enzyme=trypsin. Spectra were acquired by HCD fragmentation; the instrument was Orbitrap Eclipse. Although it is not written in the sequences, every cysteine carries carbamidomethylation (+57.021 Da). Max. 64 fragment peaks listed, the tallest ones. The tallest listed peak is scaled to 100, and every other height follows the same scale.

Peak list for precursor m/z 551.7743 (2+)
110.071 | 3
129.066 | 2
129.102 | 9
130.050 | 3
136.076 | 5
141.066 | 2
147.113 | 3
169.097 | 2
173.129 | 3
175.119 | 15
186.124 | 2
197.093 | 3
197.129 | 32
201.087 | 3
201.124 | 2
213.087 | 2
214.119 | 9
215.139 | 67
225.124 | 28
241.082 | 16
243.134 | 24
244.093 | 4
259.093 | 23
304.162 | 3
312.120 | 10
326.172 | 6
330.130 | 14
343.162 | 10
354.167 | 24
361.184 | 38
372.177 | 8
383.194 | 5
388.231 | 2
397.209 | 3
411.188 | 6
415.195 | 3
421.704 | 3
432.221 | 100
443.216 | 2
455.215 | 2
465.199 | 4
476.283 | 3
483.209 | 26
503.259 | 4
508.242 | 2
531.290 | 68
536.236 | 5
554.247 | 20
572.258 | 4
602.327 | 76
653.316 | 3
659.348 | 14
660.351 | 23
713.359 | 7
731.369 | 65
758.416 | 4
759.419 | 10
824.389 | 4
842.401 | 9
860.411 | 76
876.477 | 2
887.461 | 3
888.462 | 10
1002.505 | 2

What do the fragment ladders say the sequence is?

The precursor at m/z 551.7743, charge 2+, has a neutral mass of 1101.534 Da.

y series | from C-terminus | start H2O + H+ (19.018):
y1 175.119: +156.101 = R
y2 304.162: +129.043 = E
y3 361.184: +57.022 = G
y4 432.221: +71.037 = A
y5 531.290: +99.069 = V
y6 602.327: +71.037 = A
y7 731.369: +129.042 = E
y8 860.411: +129.042 = E
Subtract the last y ion from the whole peptide (MH+): 242.13 = tentatively E + L/I, or K + N, order unknown

The b series is read from the N-terminus and starts from a proton (1.007):
b2 243.134: +242.127 = tentatively E + L/I, or K + N, order unknown
b3 372.177: +129.043 = E
b5 572.258: +200.081 = tentatively A + E, order unknown

Putting the steps together: {242.127}EEAVAGER. This is not a full sequence.

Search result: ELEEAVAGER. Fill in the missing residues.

EL accounts for the 242.127 gap (calc. 242.127).
The peptide's calculated mass is 1101.530 Da.

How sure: 0.99
Assignments: y4 at 432.221, y8 at 860.411, y6 at 602.327, y5 at 531.290, a2 at 215.139, y7 at 731.369, y3 at 361.184, b2-H2O at 225.124, b4-H2O at 483.209, b2 at 243.134, b3-H2O at 354.167, int(EE) at 259.093, b5-H2O at 554.247, int(EE-H2O) at 241.082, y1 at 175.119, int(EEA) at 330.130, int(EEA-H2O) at 312.120, y8-H2O at 842.401, b3 at 372.177, y7-H2O at 713.359, b5 at 572.258, y4-NH3 at 415.195, b6-H2O at 653.316, int(EA) at 201.087, y2 at 304.162, y8-H2O^2 at 421.704, int(LEEA) at 443.216, int(AG) at 129.066
Further peaks fit a co-eluting peptide: VNEVGVDVNR (2+, m/z 550.79): b2 at 214.119, b3 at 343.162, y3 at 388.231, y4 at 503.259, y6 at 659.348, y7 at 758.416, y8 at 887.461